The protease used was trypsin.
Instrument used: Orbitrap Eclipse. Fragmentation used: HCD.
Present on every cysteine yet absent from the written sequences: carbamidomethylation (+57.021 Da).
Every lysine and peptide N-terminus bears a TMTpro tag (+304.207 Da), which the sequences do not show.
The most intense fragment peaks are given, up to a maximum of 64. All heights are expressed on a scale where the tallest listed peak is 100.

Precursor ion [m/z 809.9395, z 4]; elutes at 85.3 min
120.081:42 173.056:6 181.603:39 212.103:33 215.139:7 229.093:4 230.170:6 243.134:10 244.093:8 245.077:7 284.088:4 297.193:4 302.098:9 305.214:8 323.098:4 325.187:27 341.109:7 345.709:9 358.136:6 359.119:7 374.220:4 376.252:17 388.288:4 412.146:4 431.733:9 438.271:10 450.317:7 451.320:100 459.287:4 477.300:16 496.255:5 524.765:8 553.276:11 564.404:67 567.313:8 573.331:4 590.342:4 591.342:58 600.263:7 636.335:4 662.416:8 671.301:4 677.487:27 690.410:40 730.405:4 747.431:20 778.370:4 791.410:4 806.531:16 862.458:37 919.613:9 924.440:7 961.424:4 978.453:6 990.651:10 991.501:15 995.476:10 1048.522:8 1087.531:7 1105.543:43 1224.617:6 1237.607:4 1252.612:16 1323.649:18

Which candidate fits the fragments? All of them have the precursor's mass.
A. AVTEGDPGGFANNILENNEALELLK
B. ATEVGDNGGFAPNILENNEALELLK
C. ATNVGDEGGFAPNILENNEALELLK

Choice C (ATNVGDEGGFAPNILENNEALELLK). b and y ion matches: 7 for A, 13 for B and 17 for C.

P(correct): 99%
Marked peaks: y1 at 451.320 | y2 at 564.404 | b3 at 591.342 | b9 at 1105.543 | Imm-F at 120.081 | b4 at 690.410 | b6 at 862.458 | PN internal at 212.103 | PNI internal at 325.187 | y3 at 677.487 | b5 at 747.431 | b11 at 1323.649 | b1 at 376.252 | y4 at 806.531 | b10 at 1252.612 | b2 at 477.300 | b7 at 991.501 | LE internal at 243.134 | y6 at 990.651 | PNIL internal at 438.271 | GDE internal at 302.098 | y5 at 919.613 | PNILE internal at 567.313 | b8 at 1048.522 | intact tag at 305.214 | EN internal at 244.093 | a4 at 662.416 | LE-CO internal at 215.139 | GDEG internal at 359.119 | DE internal at 245.077 | b9-H2O at 1087.531 | a10 at 1224.617 | ENN internal at 358.136 | GD internal at 173.056 | NN internal at 229.093 | b3-H2O at 573.331 | b2-H2O at 459.287 | GDE-H2O internal at 284.088 | b5-NH3 at 730.405